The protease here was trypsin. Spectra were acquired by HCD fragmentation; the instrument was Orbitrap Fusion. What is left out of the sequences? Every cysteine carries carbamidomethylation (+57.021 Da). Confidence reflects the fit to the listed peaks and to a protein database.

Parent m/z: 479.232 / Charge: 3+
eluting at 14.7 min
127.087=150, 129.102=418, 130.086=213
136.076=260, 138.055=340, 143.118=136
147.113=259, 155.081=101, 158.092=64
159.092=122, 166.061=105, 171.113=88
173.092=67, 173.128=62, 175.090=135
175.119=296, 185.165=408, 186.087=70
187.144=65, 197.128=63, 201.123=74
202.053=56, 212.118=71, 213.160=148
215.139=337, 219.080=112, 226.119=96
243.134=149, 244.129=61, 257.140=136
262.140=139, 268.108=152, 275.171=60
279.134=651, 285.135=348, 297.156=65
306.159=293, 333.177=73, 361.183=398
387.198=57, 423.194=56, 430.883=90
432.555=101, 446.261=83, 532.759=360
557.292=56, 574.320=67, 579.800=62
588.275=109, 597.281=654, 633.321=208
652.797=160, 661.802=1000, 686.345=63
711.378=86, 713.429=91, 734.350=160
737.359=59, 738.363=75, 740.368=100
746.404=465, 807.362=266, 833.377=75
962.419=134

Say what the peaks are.
y1 +R 175.12, y3 +GE 361.18, y7 807.36, y9²⁺ +TR 532.76, y10²⁺ +E 597.28, y11²⁺ +E 661.80, b2 +IE 243.13, y1-NH3 158.09, y10-H2O²⁺ 588.28, y11-H2O²⁺ 652.80, b5-H2O²⁺ 306.16, a2 215.14, ETR internal 387.20

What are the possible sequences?
1) IEETRPFSDGER 99%

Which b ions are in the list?
b2.

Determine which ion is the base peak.
The identity of the m/z 661.802 peak is y11²⁺: the last 11 residues (EETRPFSDGER), charge 2+.